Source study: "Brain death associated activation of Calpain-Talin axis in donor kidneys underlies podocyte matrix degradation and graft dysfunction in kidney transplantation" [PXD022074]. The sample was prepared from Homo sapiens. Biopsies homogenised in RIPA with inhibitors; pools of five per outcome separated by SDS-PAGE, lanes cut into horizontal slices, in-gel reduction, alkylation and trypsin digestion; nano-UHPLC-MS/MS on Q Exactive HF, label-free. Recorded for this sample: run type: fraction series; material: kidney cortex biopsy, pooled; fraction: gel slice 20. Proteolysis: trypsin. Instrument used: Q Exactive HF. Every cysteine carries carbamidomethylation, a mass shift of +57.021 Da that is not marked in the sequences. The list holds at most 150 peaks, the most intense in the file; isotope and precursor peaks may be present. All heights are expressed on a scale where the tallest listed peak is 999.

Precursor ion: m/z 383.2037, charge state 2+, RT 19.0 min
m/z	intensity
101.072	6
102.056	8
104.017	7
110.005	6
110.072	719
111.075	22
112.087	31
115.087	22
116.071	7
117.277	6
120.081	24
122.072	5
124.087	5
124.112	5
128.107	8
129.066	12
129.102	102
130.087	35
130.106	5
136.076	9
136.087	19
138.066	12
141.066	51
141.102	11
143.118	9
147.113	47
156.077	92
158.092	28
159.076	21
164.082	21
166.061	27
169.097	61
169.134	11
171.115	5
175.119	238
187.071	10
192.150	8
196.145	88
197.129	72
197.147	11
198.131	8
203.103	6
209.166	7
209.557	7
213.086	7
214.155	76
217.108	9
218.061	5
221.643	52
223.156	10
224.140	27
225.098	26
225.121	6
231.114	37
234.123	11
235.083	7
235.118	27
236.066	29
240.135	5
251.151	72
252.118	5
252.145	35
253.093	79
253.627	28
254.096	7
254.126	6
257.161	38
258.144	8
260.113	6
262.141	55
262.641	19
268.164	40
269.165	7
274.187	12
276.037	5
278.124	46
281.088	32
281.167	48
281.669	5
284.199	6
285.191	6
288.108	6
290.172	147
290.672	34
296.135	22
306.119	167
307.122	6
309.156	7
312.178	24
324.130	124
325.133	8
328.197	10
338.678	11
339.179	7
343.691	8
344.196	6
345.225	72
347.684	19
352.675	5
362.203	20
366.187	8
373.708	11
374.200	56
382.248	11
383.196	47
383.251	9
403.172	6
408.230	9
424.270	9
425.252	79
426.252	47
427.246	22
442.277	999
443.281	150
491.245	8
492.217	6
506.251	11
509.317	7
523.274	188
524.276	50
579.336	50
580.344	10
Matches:
  ADHPAVR (99%)
Modified residues: none
Calculated mass: 764.3929 Da
Bond coverage: 6 of 6
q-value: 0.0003
Taxon: Homo sapiens
Order not shown by the fragments: none
Assigned peaks:
- y4, 442.277
- H immonium, 110.072
- y1, 175.119
- b3-H2O, 306.119
- y4 isotope, 443.281
- y5 2+, 290.172
- b3, 324.130
- internal DH, 253.093
- y4-NH3, 425.252
- y3, 345.225
- internal PA, 169.097
- p-H2O 2+, 374.200
- y4 2+, 221.643
- y5, 579.336
- y4-NH3 isotope, 426.252
- internal PAV, 268.164
- y2-NH3, 257.161
- y5 2+ isotope, 290.672
- R-NH3 immonium, 112.087
- y1-NH3, 158.092
- internal HP, 235.118
- internal DH-CO, 225.098
- H immonium isotope, 111.075
- a3, 296.135
- a2, 159.076
- y6 2+, 347.684
- y2, 274.187
- internal PA-CO, 141.102
- y6-H2O 2+, 338.678
- y5 isotope, 580.344
- b2, 187.071
- y3-NH3, 328.197
- y4-H2O, 424.270
- internal AV-CO, 143.118
- b3 isotope, 325.133
- y6-H2O 2+ isotope, 339.179
- internal DH isotope, 254.096
- internal PAV isotope, 269.165
- b5, 492.217
- b4-H2O, 403.172
- b3-H2O isotope, 307.122
- internal AV, 171.115